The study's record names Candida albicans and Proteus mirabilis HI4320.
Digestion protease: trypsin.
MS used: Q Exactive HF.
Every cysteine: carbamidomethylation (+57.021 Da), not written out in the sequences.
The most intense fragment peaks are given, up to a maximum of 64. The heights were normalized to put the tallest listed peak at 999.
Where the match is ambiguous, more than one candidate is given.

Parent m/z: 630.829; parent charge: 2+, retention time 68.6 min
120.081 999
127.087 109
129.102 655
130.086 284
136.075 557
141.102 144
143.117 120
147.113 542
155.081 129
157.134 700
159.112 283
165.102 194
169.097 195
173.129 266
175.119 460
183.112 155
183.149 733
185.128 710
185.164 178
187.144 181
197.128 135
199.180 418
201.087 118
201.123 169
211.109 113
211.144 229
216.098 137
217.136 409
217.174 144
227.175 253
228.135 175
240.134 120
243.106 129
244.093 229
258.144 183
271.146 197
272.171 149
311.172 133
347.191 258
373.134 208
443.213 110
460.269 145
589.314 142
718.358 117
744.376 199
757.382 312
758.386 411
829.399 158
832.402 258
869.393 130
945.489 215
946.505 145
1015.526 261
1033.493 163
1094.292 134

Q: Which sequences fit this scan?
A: LAMLNEELAEK
Conf.: secure, 99%

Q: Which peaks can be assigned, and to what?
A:
ion	m/z
b2	185.128
a2	157.134
y1-H2O	129.102
y1	147.113
y1-NH3	130.086
y7	832.402
y3	347.191
y8	945.489
internal NEE	373.134
y2-H2O	258.144
y4	460.269
y5	589.314
y6	718.358
internal EELA	443.213

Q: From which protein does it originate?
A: Chaperone protein ClpB (clpB, B4EUX6, Proteus mirabilis), residues 441 to 451.

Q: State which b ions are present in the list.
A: b2.